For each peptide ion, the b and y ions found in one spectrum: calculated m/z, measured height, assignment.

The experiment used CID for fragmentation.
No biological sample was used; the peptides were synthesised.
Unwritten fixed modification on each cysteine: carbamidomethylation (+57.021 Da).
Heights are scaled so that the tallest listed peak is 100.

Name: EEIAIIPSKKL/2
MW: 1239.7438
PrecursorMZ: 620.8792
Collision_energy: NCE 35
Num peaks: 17
259.092 12 b2
260.197 6 y2
372.177 9 b3
388.292 2 y3
399.776 1 y7++
435.295 5 y8++
443.214 16 b4
475.324 2 y4
491.837 22 y9++
555.332 12 b10++
556.298 30 b5
572.377 100 y5
669.382 13 b6
685.461 58 y6
798.545 24 y7
869.582 29 y8
982.666 9 y9

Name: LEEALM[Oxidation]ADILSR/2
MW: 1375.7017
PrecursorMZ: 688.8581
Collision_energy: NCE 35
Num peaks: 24
243.134 36 b2
262.151 32 y2
372.177 17 b3
375.235 48 y3
411.213 6 y7++
443.214 36 b4
467.755 11 y8++
488.319 37 y4
503.273 11 y9++
556.298 29 b5
567.795 67 y10++
603.346 49 y5
632.316 32 y11++
674.383 81 y6
703.333 22 b6
774.370 20 b7
821.419 100 y7
889.397 22 b8
934.503 59 y8
1002.481 28 b9
1005.540 37 y9
1115.565 24 b10
1134.582 39 y10
1202.597 6 b11

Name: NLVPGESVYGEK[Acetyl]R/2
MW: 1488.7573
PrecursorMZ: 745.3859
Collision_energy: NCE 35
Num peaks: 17
228.134 3 b2
327.203 24 b3
345.224 1 y2
531.289 4 y4
582.288 71 y10++
610.320 1 b6
631.822 15 y11++
658.330 1 b12++
694.352 5 y5
793.420 1 y6
796.420 2 b8
880.452 3 y7
959.483 3 b9
1145.547 2 b11
1163.569 100 y10
1262.638 2 y11
1315.653 1 b12

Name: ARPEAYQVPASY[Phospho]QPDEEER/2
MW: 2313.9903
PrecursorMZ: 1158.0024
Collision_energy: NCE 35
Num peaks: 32
433.204 4 y3
454.241 9 b4
525.278 4 b5
562.247 31 y4
585.799 1 b11++
688.341 10 b6
700.772 2 y11++
774.326 24 y6
816.400 32 b7
895.867 2 y14++
902.385 4 y7
915.468 79 b8
931.386 3 y15++
1006.425 1 b17++
1044.433 2 y17++
1070.947 1 b18++
1083.558 13 b10
1122.484 1 y18++
1145.415 3 y8
1170.590 3 b11
1232.447 11 y9
1303.484 6 y10
1400.537 100 y11
1413.620 3 b12
1499.605 24 y12
1541.678 24 b13
1638.731 3 b14
1753.758 41 b15
1790.727 5 y14
1861.764 7 y15
1882.801 8 b16
1990.807 1 y16

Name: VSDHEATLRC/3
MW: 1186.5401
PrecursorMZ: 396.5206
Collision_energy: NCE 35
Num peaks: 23
179.048 9 y1
187.108 5 b2
220.100 1 b4++
224.620 3 y3++
275.144 7 y4++
284.622 5 b5++
302.135 2 b3
310.663 3 y5++
320.140 7 b6++
335.150 25 y2
370.664 49 b7++
375.184 100 y6++
427.206 13 b8++
439.194 18 b4
443.714 21 y7++
448.234 38 y3
501.227 25 y8++
505.257 11 b9++
544.743 70 y9++
549.281 32 y4
620.318 9 y5
639.273 2 b6
749.361 2 y6

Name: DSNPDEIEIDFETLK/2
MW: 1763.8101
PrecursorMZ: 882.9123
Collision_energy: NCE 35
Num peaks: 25
317.109 2 b3
361.245 5 y3
490.287 8 y4
529.189 1 b5
637.356 15 y5
658.231 15 b6
676.335 1 y11++
724.861 93 y12++
752.383 48 y6
771.316 37 b7
781.883 42 y13++
825.399 5 y14++
865.467 50 y7
900.358 13 b8
994.509 100 y8
1013.442 24 b9
1107.593 51 y9
1128.469 9 b10
1236.636 12 y10
1275.538 10 b11
1351.663 6 y11
1404.580 7 b12
1448.716 54 y12
1505.628 2 b13
1618.712 4 b14

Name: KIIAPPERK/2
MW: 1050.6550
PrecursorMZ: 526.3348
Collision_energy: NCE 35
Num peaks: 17
242.186 6 b2
303.214 5 y2
310.710 1 b6++
313.685 13 y5++
349.203 8 y6++
355.270 16 b3
405.745 18 y7++
426.307 45 b4
453.282 19 b8++
462.287 100 y8++
620.413 10 b6
626.362 96 y5
697.399 47 y6
749.456 9 b7
810.483 62 y7
905.557 5 b8
923.567 15 y8

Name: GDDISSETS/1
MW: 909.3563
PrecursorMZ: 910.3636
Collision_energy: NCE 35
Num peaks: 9
401.167 4 b4
423.172 3 y4
488.199 8 b5
510.204 16 y5
575.231 11 b6
623.288 6 y6
704.273 85 b7
738.315 4 y7
805.321 100 b8

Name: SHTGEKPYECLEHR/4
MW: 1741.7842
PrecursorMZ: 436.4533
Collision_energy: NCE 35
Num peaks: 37
156.593 6 y2++
175.119 10 y1
221.114 2 y3++
225.098 39 b2
246.457 1 b7+++
277.656 3 y4++
312.178 37 y2
320.656 1 b6++
326.146 6 b3
336.152 1 y7+++
343.826 2 b9+++
357.671 13 y5++
369.182 87 b7++
383.167 2 b4
397.170 2 b10+++
411.201 8 y9+++
422.193 9 y6++
441.220 17 y3
450.714 3 b8++
454.215 1 y10+++
473.222 41 y11+++
477.878 2 b12+++
503.724 13 y7++
506.905 90 y12+++
512.210 15 b5
515.235 13 b9++
523.565 15 b13+++
552.251 100 y8++
554.305 17 y4
595.251 21 b10++
616.298 5 y9++
640.305 7 b6
651.793 6 b11++
709.330 2 y11++
714.335 4 y5
716.314 2 b12++
843.378 4 y6

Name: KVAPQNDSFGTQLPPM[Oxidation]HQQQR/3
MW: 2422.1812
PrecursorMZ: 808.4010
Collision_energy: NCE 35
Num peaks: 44
299.208 7 b3
396.261 2 b4
422.198 2 y6++
431.236 3 y3
470.725 5 y7++
519.251 100 y8++
522.759 3 b10++
524.319 3 b5
559.295 7 y4
573.283 5 b11++
575.793 7 y9++
637.312 12 b12++
638.362 5 b6
639.822 3 y10++
690.346 3 y11++
693.854 24 b13++
696.354 29 y5
718.857 7 y12++
742.381 5 b14++
753.389 8 b7
790.907 63 b15++
792.391 15 y13++
835.907 12 y14++
840.421 2 b8
843.389 2 y6
864.425 3 b16++
893.420 3 y15++
932.954 3 b17++
940.442 17 y7
950.442 5 y16++
987.489 5 b9
996.983 3 b18++
1014.471 3 y17++
1037.495 85 y8
1044.511 3 b10
1061.013 3 b19++
1062.998 64 y18++
1098.516 32 y19++
1125.042 3 b20++
1145.559 3 b11
1148.050 19 y20++
1150.579 7 y9
1273.617 10 b12
1386.701 29 b13